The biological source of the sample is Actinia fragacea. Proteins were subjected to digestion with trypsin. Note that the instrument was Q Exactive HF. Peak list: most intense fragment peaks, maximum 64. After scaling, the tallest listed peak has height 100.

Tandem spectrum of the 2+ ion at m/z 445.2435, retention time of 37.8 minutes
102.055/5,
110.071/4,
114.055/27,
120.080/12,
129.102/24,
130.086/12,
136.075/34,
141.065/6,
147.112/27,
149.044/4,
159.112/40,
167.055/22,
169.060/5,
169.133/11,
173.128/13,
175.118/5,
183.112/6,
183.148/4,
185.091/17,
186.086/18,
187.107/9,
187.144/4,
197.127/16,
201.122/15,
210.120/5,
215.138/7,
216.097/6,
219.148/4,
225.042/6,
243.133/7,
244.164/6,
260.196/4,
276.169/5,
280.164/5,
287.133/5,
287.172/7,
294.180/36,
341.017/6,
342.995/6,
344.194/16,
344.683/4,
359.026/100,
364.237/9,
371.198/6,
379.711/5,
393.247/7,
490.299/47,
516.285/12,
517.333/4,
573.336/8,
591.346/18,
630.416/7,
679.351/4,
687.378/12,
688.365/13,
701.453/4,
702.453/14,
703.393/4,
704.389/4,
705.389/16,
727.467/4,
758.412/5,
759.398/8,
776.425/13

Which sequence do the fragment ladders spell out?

With a charge of 2+, the precursor at m/z 445.2435 amounts to 888.472 Da as a neutral molecule.

y ions: C-terminus first, starting mass water plus a proton (19.018):
y1 147.112: +128.094 = K
y2 294.180: +147.068 = F
y3 393.247: +99.067 = V
y4 490.299: +97.052 = P
y5 591.346: +101.047 = T
y6 705.389: +114.043 = N
y7 776.425: +71.036 = A
Final y -> MH+: 113.05 = A with the terminal +42.01

The b series is read from the N-terminus and starts from a proton (1.007):
b1 114.055: +113.048 = A with the terminal +42.01
b2 185.091: +71.036 = A

Matched to (+42.01)-AANTPVFK, 888.471 Da calc.

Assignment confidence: 0.99
Matched peaks: 114.055 (b1+) | 120.080 (imm F) | 129.102 (y1-H2O+) | 130.086 (y1-NH3+) | 147.112 (y1+) | 185.091 (b2+) | 276.169 (y2-H2O+) | 287.133 (ANT internal) | 287.172 (y5-H2O++) | 294.180 (y2+) | 344.194 (y6-H2O++) | 344.683 (y6-NH3++) | 379.711 (y7-H2O++) | 393.247 (y3+) | 490.299 (y4+) | 573.336 (y5-H2O+) | 591.346 (y5+) | 687.378 (y6-H2O+) | 688.365 (y6-NH3+) | 705.389 (y6+) | 758.412 (y7-H2O+) | 759.398 (y7-NH3+) | 776.425 (y7+)